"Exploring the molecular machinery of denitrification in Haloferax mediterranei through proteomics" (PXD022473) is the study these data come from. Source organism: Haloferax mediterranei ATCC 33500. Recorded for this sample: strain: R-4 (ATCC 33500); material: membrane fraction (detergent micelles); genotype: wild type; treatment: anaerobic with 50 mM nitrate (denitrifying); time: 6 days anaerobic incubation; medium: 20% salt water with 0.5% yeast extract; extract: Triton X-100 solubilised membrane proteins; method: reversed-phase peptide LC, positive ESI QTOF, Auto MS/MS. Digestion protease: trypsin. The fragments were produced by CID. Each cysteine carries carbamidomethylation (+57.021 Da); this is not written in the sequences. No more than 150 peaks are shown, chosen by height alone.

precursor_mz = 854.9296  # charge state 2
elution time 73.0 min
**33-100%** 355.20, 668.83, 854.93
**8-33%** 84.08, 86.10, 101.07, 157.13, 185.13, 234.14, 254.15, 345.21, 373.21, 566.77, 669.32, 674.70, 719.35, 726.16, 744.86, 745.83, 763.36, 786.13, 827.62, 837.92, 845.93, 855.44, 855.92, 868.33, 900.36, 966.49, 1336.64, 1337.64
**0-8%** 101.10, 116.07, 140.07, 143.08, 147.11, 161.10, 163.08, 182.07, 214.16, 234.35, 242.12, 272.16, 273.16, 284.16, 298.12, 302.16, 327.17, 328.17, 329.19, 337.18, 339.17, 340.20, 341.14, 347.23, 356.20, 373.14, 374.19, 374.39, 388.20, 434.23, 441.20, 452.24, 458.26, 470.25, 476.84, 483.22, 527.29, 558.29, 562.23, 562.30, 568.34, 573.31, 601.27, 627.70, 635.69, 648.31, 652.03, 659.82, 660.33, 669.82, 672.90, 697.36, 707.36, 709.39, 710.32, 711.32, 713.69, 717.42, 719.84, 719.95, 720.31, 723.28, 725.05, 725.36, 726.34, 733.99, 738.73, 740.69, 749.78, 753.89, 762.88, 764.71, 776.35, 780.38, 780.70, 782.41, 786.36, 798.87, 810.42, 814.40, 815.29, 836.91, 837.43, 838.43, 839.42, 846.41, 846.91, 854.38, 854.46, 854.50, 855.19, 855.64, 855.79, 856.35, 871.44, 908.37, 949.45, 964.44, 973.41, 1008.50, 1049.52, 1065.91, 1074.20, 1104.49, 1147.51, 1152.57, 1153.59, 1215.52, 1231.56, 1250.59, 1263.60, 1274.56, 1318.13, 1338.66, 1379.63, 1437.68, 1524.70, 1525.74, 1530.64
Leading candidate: LASTPSWQEFSQISK
How sure: 99%
Formula: C77H117N19O25 | Mass error: -1.3 ppm | Intensity explained: 48% | Stretches of unproven order: L1-A2, P5-S6, F10-Q12, S14-K15
Fragment assignments: 86.10 = Imm-L/I | 157.13 = a2 | 185.13 = b2 | 234.14 = y2 | 254.15 = b3-H2O | 272.16 = b3 | 345.21 = a4 | 347.23 = y3 | 355.20 = b4-H2O | 356.20 = b4-H2O iso1 | 373.21 = b4 | 458.26 = y4-NH3 | 659.82 = y11-H2O^2+ | 660.33 = y11-NH3^2+ | 668.83 = y11^2+ | 669.32 = y11^2+ iso1 | 709.39 = y6 | 719.35 = y12^2+ | 725.36 = b7-H2O | 762.88 = y13^2+ | 838.43 = y7 | 845.93 = precursor-H2O^2+ | 846.41 = precursor-NH3^2+ | 846.91 = precursor-NH3^2+ iso1 | 854.93 = precursor^2+ | 871.44 = b8 | 949.45 = y8-NH3 | 966.49 = y8 | 1152.57 = y9 | 1336.64 = y11 | 1337.64 = y11 iso1 | 1437.68 = y12